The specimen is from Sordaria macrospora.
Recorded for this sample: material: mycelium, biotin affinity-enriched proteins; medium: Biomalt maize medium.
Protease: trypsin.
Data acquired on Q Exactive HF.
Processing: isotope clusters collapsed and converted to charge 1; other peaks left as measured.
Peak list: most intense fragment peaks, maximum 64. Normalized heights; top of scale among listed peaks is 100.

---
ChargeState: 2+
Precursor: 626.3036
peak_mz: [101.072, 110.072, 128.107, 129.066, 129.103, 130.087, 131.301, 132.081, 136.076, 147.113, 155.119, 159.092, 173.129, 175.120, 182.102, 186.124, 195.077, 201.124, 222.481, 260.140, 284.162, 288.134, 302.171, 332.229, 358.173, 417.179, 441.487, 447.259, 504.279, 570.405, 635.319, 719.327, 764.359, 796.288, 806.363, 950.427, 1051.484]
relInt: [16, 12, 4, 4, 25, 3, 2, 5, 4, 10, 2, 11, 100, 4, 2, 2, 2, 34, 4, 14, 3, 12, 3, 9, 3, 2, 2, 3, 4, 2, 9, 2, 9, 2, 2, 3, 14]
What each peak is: y1 +K = 147.11 | y3 +GK = 332.23 | y4 +N[Deamidated] = 447.26 | y5 +G = 504.28 | y6 +M = 635.32 | y7 +E = 764.36 | y8 +W = 950.43 | y9 +T = 1051.48 | b2 +TV = 201.12 | b3 +T = 302.17 | y1-H2O = 129.10 | y1-NH3 = 130.09 | b3-H2O = 284.16 | a2 = 173.13 | internal GK = 186.12 | internal TW-CO = 260.14 | internal TW = 288.13 | internal GN[Deamidated]GK = 358.17 | internal TWE = 417.18 | imm. W = 159.09
Candidate: TVTWEMGN[Deamidated]GKK
ID confidence: near certain
PTMs: deamidation on N8
Chemical formula: C54H86N14O18S
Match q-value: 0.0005
Organism: Sordaria macrospora